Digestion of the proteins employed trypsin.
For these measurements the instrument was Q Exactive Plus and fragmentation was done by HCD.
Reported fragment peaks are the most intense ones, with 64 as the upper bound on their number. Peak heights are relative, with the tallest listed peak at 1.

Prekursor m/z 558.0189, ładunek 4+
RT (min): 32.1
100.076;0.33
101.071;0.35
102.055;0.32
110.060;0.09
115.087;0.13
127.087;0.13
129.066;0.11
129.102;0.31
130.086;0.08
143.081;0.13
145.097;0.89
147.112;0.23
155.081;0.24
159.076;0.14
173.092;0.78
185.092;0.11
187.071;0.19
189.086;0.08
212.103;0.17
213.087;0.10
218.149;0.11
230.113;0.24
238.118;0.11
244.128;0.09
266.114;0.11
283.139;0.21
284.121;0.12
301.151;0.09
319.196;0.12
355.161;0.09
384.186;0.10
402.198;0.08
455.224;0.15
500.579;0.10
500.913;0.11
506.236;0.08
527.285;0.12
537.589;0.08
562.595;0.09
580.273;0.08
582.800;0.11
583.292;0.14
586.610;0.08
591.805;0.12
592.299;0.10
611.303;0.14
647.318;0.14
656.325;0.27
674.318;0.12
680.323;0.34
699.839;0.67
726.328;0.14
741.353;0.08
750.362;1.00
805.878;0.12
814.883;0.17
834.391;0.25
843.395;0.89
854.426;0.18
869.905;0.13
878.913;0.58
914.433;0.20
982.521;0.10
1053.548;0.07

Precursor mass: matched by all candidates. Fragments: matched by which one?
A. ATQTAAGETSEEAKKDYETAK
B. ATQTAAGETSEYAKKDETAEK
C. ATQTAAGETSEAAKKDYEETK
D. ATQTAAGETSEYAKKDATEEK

A, peptide ATQTAAGETSEEAKKDYETAK.

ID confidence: 99%
Identified fragments:
101.07: imm. Q
102.06: imm. E
115.09: internal AA-CO
129.07: internal AG
129.10: y1-H2O
130.09: y1-NH3
143.08: internal AA
145.10: a2
147.11: y1
155.08: b2-H2O
159.08: internal GE-CO
173.09: b2
187.07: internal GE
189.09: internal TS
212.10: internal TQ-H2O
218.15: y2
230.11: internal TQ
244.13: internal KD
283.14: b3-H2O
284.12: b3-NH3
301.15: b3
319.20: y3
384.19: b4-H2O
402.20: b4
455.22: b5-H2O
500.58: y13+++
500.91: y13+++ 13C
527.29: y9++
562.60: y15+++
582.80: y10-H2O++
591.81: y10++
611.30: y5
647.32: y11-H2O++
656.33: y11++
699.84: y12++
726.33: y6
741.35: y13-H2O++
750.36: y13++
805.88: y14-H2O++
814.88: y14++
834.39: y15-H2O++
843.40: y15++
854.43: y7
869.91: y16-H2O++
878.91: y16++
914.43: y17++
982.52: y8
1053.55: y9